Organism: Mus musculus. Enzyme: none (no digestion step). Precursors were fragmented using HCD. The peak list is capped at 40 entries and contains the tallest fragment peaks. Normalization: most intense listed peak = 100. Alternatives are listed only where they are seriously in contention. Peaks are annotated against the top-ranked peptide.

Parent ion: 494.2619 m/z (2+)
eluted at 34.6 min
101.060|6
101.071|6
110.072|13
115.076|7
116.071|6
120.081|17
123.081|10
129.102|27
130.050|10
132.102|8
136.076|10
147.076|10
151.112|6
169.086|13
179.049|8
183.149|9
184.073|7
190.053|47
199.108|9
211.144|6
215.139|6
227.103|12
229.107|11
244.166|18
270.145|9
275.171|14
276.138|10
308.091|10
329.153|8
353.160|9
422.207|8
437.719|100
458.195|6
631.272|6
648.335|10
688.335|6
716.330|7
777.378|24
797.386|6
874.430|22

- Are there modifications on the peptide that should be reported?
  No, none to report.

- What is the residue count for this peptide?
  8 residues in total.

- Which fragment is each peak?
  imm Q (101.071); imm F (120.081); y1-H2O (129.102); a2 (183.149); b2 (211.144); y2 (244.166); y7 2+ (437.719); internal-PEEQF (631.272); y5 (648.335); y6 (777.378); y7 (874.430)

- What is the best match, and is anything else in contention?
  * LPEEQFPK	98%

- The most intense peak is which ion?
  The signal at m/z 437.719 corresponds to y7 2+, namely the last 7 residues (PEEQFPK), charge 2+.

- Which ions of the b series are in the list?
  b2.

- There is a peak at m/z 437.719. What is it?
  Identity of m/z 437.719: y7 2+ - the last 7 residues (PEEQFPK), charge 2+.

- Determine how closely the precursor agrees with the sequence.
  +2.0 ppm, based on a calculated m/z of 494.2609.